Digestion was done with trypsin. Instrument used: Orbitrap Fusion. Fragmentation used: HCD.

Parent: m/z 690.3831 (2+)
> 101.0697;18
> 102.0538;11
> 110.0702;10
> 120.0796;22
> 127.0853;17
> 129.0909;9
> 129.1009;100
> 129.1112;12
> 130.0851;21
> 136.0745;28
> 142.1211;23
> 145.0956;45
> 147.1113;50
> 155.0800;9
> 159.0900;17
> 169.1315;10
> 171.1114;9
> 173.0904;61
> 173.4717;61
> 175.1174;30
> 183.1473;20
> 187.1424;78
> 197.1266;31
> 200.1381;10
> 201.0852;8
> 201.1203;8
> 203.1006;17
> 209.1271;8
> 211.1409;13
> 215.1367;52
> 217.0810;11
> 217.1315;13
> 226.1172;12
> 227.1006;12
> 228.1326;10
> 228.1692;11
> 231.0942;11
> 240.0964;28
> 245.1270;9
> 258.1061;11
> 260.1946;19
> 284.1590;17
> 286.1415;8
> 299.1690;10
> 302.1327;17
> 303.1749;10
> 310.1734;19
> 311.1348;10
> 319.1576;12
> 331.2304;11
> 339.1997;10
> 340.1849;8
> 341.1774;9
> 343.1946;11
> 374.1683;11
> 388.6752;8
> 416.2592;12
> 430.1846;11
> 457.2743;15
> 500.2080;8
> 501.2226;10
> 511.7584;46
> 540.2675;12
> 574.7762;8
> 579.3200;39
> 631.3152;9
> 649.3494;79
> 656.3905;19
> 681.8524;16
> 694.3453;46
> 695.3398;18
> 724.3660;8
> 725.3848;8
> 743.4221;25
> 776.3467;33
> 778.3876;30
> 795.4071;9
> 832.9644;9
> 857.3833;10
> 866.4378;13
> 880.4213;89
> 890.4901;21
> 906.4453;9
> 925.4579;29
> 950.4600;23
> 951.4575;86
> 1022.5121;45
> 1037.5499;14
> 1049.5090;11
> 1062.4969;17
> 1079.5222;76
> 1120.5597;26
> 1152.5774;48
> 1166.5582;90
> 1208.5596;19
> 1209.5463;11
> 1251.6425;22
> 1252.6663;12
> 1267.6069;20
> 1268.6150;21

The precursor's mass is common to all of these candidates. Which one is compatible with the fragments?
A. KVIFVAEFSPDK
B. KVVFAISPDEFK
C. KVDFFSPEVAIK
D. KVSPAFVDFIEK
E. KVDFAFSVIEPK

It is C, KVDFFSPEVAIK. Matched b and y ion counts: 4 for A, 5 for B, 14 for C, 4 for D and 8 for E.

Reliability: confident, 99%
Peak labels: y1 (147.1113), y2 (260.1946), y3 (331.2304), y6 (656.3905), y7 (743.4221), y8 (890.4901), y9 (1037.5499), y10 (1152.5774), y11 (1251.6425), b2 (228.1692), b3 (343.1946), b6 (724.3660), b8 (950.4600), b9 (1049.5090), b10 (1120.5597), y1-H2O (129.1009), y1-NH3 (130.0851), b2-NH3 (211.1409), p-NH3++ (681.8524), Imm-E (102.0538), Imm-F (120.0796)
Apparently also in the isolation window: TAEQAWDYLQR, charge 2, m/z 690.83; its peaks: b2 (173.0904), y1 (175.1174), b3 (302.1327), y2 (303.1749), y3 (416.2592), b5 (501.2226), y4 (579.3200), y5 (694.3453), y6 (880.4213), y7 (951.4575), y8 (1079.5222), y9 (1208.5596)